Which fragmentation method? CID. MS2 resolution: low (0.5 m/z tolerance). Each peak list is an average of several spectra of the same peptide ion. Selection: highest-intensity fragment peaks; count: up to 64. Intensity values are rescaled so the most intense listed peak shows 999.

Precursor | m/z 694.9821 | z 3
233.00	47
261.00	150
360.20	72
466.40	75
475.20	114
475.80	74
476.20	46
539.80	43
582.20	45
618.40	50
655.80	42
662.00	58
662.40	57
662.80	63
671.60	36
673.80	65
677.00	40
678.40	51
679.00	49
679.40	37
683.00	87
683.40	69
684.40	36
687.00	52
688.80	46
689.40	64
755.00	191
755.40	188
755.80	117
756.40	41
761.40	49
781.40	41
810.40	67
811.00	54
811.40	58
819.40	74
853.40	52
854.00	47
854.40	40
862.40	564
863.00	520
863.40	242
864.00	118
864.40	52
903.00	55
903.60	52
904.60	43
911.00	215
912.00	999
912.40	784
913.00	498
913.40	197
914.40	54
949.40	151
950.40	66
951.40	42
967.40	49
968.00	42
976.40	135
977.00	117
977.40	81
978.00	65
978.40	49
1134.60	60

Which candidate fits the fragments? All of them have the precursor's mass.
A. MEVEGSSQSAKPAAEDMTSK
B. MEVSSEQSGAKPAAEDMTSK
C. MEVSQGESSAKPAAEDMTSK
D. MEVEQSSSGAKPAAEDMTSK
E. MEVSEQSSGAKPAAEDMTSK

C

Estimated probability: 99%
Annotated peaks: b2 = 261.00; b3 = 360.20; y9²⁺ = 475.20; y12²⁺ = 618.40; y13²⁺ = 662.00; y15²⁺ = 755.00; b7 = 761.40; y7 = 781.40; y17²⁺ = 862.40; y18²⁺ = 912.00; y9 = 949.40; y9+i = 950.40; y19²⁺ = 976.40; b11 = 1134.60